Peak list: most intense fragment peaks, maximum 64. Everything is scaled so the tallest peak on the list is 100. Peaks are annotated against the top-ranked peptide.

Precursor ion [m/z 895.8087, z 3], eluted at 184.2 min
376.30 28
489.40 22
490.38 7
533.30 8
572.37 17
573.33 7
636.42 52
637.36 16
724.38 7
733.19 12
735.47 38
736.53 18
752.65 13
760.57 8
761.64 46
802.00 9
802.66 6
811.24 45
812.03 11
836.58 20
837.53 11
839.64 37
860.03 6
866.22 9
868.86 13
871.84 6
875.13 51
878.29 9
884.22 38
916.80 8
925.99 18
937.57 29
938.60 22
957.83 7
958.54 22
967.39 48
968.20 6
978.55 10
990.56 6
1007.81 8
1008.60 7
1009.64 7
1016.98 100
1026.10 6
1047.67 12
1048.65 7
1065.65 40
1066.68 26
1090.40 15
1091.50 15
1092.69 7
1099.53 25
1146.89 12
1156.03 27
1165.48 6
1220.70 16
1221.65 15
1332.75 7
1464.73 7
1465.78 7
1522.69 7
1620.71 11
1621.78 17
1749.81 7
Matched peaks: 376.30: y1 | 489.40: y2 | 490.38: y2 isotope | 533.30: y8++ | 572.37: b4 | 573.33: b4 isotope | 636.42: y3 | 637.36: y3 isotope | 733.19: b11++ or y12++ | 735.47: y4 | 736.53: y4 isotope | 752.65: b12-H2O++ | 760.57: b6 | 761.64: b12++ | 802.00: b13-H2O++ | 811.24: b13++ | 836.58: y5 | 837.53: y5 isotope | 839.64: b14++ | 866.22: b15-H2O++ | 875.13: b15++ | 937.57: y6 | 978.55: b7 | 990.56: y7-H2O | 1016.98: b18-H2O++ or b18-NH3++ | 1047.67: y8-H2O | 1065.65: y8 | 1066.68: y8 isotope | 1091.50: b8 | 1092.69: b8 isotope | 1099.53: b19++ | 1156.03: b20++ | 1220.70: b9 | 1332.75: y11-H2O | 1464.73: b11 | 1620.71: b13
Match: [+229.1629]-LSAASTW[+31.9898]LEDEGVGATTVM[+15.9949]LK[+229.1629]
Reliability: 0.90
Mods: a TMT 6/10/11-plex tag on the N-terminus, dioxidation on W7, oxidation on M19 and a TMT 6/10/11-plex tag on K21
Calculated mass: 2684.3984 Da
Mass error: +2.2 ppm
Matched intensity: 70%
Backbone bonds with an ion: 15 of 20
Protein: Hypoxia up-regulated protein 1 (HYOU1, Q9Y4L1)
Species: Homo sapiens
Precursor neutral mass: 2684.404 Da
Residues the ladder does not order: L1-A4, S5-T6, D10-E11

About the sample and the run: The sample under study is from Homo sapiens. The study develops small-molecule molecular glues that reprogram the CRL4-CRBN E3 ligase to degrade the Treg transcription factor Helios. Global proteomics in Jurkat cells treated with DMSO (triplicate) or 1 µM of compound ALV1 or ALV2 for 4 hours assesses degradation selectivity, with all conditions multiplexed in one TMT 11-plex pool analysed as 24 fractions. Recorded for this sample: run type: fraction series; strain: Jurkat; material: cells; health: T-cell acute lymphoblastic leukemia cell line; time: 4 hours; tmt channels: vehicle (DMSO) x3, ALV1 1 µM, ALV2 1 µM; fraction: 7. Peptides were generated by digestion with trypsin. These are CID spectra acquired on Orbitrap Fusion Lumos. Fragments were measured at unit resolution, so match them within 0.5 m/z.